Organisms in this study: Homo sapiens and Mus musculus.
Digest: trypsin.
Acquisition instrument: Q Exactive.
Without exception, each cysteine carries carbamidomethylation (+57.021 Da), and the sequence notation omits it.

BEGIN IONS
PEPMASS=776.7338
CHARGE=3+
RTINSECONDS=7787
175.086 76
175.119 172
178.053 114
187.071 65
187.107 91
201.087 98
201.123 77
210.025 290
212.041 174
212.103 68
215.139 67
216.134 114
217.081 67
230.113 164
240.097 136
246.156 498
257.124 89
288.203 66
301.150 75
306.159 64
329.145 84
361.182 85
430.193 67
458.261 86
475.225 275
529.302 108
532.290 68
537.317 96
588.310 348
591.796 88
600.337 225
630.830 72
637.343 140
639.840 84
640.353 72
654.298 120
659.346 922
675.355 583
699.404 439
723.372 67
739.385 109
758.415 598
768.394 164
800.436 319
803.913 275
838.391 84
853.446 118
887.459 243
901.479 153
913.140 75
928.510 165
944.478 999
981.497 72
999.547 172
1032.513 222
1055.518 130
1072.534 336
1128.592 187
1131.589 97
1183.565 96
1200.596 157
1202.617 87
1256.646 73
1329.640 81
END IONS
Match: SKLEAAVTQAEQQGEVALNDAR [secure]
Elemental formula: C96H162N30O37 | Calculated monoisotopic mass: 2327.1717 Da | Mass error: +3.4 ppm | Matched intensity: 64% | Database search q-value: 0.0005 | Precursor neutral mass: 2327.180 Da | Specificity: one end was not made by the enzyme | Order taken from the database: S1-K2, L3-E4, T8-Q9
Assigned peaks: [(175.119, "y1"), (187.071, "int. GE"), (201.087, "int. EA"), (201.123, "int. VT"), (212.103, "int. TQ-H2O"), (216.134, "b2"), (230.113, "int. TQ"), (246.156, "y2"), (257.124, "int. QQ"), (301.150, "int. TQA"), (329.145, "int. QAE"), (361.182, "y3"), (430.193, "int. TQAE"), (458.261, "b4"), (475.225, "y4"), (529.302, "b5"), (588.310, "y5"), (591.796, "y11-H2O^2+"), (600.337, "b6"), (659.346, "y6"), (699.404, "b7"), (758.415, "y7"), (887.459, "y8"), (928.510, "b9"), (944.478, "y9"), (999.547, "b10"), (1055.518, "y10-NH3"), (1072.534, "y10"), (1128.592, "b11"), (1183.565, "y11-NH3"), (1200.596, "y11"), (1256.646, "b12"), (1329.640, "y12")]